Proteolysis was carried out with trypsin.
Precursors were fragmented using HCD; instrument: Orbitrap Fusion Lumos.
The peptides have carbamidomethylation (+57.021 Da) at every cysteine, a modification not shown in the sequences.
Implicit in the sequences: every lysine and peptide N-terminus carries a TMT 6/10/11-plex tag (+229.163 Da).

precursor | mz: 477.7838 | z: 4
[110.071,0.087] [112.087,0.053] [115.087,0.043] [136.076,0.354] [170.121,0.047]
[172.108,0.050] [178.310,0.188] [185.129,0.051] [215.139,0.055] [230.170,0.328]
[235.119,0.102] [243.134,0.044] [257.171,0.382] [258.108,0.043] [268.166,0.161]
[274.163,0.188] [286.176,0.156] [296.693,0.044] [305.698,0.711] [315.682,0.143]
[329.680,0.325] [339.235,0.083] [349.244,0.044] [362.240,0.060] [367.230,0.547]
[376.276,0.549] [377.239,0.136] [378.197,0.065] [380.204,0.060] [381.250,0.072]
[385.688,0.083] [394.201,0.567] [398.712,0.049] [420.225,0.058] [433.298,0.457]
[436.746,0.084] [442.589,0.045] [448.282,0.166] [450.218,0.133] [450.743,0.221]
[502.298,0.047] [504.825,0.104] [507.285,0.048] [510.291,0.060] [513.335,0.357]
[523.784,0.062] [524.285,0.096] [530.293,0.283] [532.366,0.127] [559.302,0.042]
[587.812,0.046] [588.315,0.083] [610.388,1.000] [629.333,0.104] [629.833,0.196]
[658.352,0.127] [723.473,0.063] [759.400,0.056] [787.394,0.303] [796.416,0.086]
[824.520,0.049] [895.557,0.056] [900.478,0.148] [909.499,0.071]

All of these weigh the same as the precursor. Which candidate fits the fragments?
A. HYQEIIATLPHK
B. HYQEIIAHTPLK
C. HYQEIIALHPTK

Result: A, HYQEIIATLPHK. Matched b and y ions stand at 20 for A, 14 for B and 14 for C.

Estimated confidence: 99%
Peaks accounted for: y3+ = 610.388 | y3++ = 305.698 | b4++ = 394.201 | y1+ = 376.276 | b1+ = 367.230 | y2++ = 257.171 | y2+ = 513.335 | immonium Y = 136.076 | intact tag = 230.170 | b3++ = 329.680 | b4+ = 787.394 | b2+ = 530.293 | b5++ = 450.743 | y6++ = 448.282 | int(IAT-H2O) = 268.166 | int(IAT) = 286.176 | b5+ = 900.478 | b3+ = 658.352 | y7++ = 504.825 | int(PH) = 235.119 | immonium H = 110.071 | b4-NH3++ = 385.688 | a1+ = 339.235 | y4+ = 723.473 | y4++ = 362.240 | a4+ = 759.400 | y6+ = 895.557 | int(TL) = 215.139 | int(IA) = 185.129 | y5+ = 824.520 | b6++ = 507.285 | a2+ = 502.298 | int(EI) = 243.134 | int(QE) = 258.108